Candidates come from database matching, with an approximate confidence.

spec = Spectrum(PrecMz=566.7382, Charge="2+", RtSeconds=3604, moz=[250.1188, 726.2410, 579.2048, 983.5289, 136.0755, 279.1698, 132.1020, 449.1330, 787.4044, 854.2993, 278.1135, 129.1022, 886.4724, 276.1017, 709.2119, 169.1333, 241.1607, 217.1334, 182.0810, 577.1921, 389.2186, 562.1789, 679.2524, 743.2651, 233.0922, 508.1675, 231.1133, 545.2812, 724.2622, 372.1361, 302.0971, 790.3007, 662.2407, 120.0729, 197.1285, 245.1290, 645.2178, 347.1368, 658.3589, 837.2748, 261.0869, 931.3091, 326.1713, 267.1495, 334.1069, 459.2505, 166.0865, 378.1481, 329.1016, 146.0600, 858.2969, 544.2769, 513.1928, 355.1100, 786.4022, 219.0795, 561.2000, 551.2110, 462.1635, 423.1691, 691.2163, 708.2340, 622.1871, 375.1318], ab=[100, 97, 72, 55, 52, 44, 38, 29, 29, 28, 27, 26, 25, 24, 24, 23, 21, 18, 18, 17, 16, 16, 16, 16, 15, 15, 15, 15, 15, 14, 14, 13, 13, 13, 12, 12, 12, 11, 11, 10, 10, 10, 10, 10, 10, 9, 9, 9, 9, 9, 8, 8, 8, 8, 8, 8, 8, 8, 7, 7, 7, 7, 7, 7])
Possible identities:
1. NYDDAM[Oxidation]QFL | 99%
Modifications: oxidation on M6
Elemental formula: C49H69N11O18S
Calculated monoisotopic mass: 1131.4543 Da
Bonds covered: 6 of 8
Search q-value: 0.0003
Taxon: Homo sapiens
Precursor neutral mass: 1131.462 Da
Explained peaks: 132.1020 (y1), 279.1698 (y2), 278.1135 (b2), 508.1675 (b4), 579.2048 (b5), 726.2410 (b6), 854.2993 (b7), 389.2186 (y3-H2O), 261.0869 (b2-NH3), 375.1318 (b3-H2O), 561.2000 (b5-H2O), 562.1789 (b5-NH3), 662.2407 (b6-CH4SO), 708.2340 (b6-H2O), 709.2119 (b6-NH3), 790.3007 (b7-CH4SO), 837.2748 (b7-NH3), 250.1188 (a2), 551.2110 (a5), 219.0795 (AM[Oxidation] internal), 276.1017 (M[Oxidation]Q internal), 302.0971 (DDA internal), 334.1069 (DAM[Oxidation] internal), 347.1368 (AM[Oxidation]Q internal), 423.1691 (M[Oxidation]QF internal), 449.1330 (DDAM[Oxidation] internal), 462.1635 (DAM[Oxidation]Q internal), 136.0755 (Imm-Y)

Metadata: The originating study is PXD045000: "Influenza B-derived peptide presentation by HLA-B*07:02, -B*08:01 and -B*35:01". The sample analysed here came from Homo sapiens. The sample: strain: C1R.B*35:01; material: B-lymphoblastoid cells; genotype: transfected with HLA-B*35:01; treatment: uninfected; extract: HLA class I peptides immunopurified with W6/32 antibody; fraction: pool 8. Protease digestion: not performed. The peptides were measured on Q Exactive.